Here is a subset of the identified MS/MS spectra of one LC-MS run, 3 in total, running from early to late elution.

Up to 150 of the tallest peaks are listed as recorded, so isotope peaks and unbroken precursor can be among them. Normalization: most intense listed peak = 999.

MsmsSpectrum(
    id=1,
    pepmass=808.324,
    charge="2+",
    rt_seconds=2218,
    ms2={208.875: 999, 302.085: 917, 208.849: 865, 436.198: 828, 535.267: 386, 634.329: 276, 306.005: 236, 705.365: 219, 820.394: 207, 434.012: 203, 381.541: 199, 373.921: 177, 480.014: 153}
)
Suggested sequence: EETC[+57.0215]M[+15.9949]EDAVVC[+57.0215]TR, probability 90%
Interpreted peaks: 436.198 (y3), 535.267 (y4), 634.329 (y5), 705.365 (y6), 820.394 (y7)

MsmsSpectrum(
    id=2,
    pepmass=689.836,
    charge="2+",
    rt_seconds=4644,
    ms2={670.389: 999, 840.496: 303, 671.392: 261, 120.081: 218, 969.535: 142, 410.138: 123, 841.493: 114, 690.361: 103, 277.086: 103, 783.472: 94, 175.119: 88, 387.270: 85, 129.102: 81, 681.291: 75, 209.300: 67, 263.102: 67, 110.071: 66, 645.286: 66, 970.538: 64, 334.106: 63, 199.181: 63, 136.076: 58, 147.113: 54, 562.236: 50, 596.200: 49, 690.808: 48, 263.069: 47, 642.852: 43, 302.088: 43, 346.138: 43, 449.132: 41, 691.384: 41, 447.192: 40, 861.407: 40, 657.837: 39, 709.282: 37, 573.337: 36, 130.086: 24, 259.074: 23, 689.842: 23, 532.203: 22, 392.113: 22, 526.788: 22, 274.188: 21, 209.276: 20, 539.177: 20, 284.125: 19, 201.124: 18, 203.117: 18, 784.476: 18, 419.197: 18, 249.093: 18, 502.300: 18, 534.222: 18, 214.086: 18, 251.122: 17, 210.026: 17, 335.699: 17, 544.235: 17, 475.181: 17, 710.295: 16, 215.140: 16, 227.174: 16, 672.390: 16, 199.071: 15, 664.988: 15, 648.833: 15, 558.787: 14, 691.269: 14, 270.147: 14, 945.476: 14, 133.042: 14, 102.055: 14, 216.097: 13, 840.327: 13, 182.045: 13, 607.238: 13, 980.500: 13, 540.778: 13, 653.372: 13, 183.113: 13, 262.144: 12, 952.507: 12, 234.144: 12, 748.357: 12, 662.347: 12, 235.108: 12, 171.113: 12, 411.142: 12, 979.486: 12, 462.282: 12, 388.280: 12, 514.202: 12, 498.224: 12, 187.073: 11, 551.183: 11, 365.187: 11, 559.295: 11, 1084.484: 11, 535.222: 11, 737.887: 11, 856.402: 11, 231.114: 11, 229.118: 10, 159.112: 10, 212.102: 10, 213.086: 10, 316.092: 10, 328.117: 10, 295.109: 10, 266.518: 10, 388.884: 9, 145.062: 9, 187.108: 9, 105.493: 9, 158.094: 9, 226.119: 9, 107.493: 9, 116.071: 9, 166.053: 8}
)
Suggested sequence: FDM[+15.9949]EGLPADLVR, probability 99%
Interpreted peaks: 175.119 (y1), 274.188 (y2), 387.270 (y3), 502.300 (y4), 573.337 (y5), 670.389 (y6), 335.699 (y6^2+), 783.472 (y7), 840.496 (y8), 969.535 (y9), 558.787 (y10^2+), 263.102 (b2), 410.138 (b3), 539.177 (b4), 596.200 (b5), 709.282 (b6), 158.094 (y1-NH3), 653.372 (y6-NH3), 952.507 (y9-NH3), 526.788 (y10-CH4SO^2+), 346.138 (b3-CH4SO), 475.181 (b4-CH4SO), 532.203 (b5-CH4SO), 645.286 (b6-CH4SO), 235.108 (a2), 681.291 (a6), 657.837 (precursor-CH4SO^2+), 689.842 (precursor^2+), 171.113 (internal GL), 187.073 (internal EG), 201.124 (internal DL-CO), 229.118 (internal DL), 249.093 (internal M[+15.9949]E-CO), 259.074 (internal M[+15.9949]E-H2O), 263.069 (internal DM[+15.9949]), 277.086 (internal M[+15.9949]E), 284.125 (internal PAD), 334.106 (internal M[+15.9949]EG), 392.113 (internal DM[+15.9949]E), 447.192 (internal M[+15.9949]EGL), 449.132 (internal DM[+15.9949]EG), 102.055 (immonium E), 120.081 (immonium F), 411.142 (b3 iso1), 671.392 (y6 iso1), 672.390 (y6 iso2), 784.476 (y7 iso1), 841.493 (y8 iso1), 970.538 (y9 iso1)

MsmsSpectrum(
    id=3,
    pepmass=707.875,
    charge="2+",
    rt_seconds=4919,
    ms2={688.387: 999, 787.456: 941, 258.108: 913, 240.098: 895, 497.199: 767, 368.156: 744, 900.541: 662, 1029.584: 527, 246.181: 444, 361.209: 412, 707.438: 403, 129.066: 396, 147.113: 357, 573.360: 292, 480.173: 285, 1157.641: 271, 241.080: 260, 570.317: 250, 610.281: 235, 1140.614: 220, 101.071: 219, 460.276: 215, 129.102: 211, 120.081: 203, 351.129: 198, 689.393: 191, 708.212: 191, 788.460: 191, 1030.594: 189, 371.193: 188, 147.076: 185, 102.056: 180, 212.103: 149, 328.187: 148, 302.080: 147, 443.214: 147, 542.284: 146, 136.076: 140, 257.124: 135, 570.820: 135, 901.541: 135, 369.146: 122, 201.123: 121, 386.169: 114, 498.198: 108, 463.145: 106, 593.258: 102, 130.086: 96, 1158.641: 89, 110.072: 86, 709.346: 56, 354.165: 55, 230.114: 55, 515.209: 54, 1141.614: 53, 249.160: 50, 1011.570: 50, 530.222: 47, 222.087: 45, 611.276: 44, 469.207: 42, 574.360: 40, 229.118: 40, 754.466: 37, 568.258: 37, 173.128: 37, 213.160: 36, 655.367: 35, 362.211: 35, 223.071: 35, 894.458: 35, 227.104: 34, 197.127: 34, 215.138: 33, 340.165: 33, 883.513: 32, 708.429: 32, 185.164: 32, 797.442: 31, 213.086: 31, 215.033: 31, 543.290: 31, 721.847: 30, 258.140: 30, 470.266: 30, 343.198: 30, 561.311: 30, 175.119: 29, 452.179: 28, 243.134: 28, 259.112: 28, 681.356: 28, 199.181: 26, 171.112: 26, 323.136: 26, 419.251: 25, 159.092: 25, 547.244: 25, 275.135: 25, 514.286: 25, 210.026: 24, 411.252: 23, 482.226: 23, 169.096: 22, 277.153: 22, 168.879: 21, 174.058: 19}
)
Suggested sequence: EQQELVDLVDVK, probability 99%
Interpreted peaks: 147.113 (y1), 246.181 (y2), 361.209 (y3), 460.276 (y4), 573.360 (y5), 688.387 (y6), 787.456 (y7), 900.541 (y8), 1029.584 (y9), 1157.641 (y10), 258.108 (b2), 386.169 (b3), 515.209 (b4), 129.102 (y1-H2O), 130.086 (y1-NH3), 343.198 (y3-H2O), 883.513 (y8-NH3), 1011.570 (y9-H2O), 1140.614 (y10-NH3), 570.317 (y10-H2O^2+), 240.098 (b2-H2O), 241.080 (b2-NH3), 368.156 (b3-H2O), 497.199 (b4-H2O), 610.281 (b5-H2O), 102.056 (a1), 230.114 (a2), 185.164 (internal LV-CO), 201.123 (internal DL-CO), 213.160 (internal LV), 215.138 (internal EL-CO), 229.118 (internal DL), 243.134 (internal EL), 257.124 (internal QQ), 328.187 (internal LVD), 371.193 (internal QEL), 443.214 (internal DLVD), 101.071 (immonium Q), 259.112 (b2 iso1), 362.211 (y3 iso1), 498.198 (b4-H2O iso1), 570.820 (y10-H2O^2+ iso1), 574.360 (y5 iso1), 689.393 (y6 iso1), 788.460 (y7 iso1), 901.541 (y8 iso1), 1030.594 (y9 iso1), 1141.614 (y10-NH3 iso1), 1158.641 (y10 iso1)

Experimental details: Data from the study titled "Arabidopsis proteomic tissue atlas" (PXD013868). Sample organism: Arabidopsis thaliana. Experimental condition: strain: Columbia-0; genotype: wild type. Protease used: trypsin. Measured on Q Exactive HF (HCD).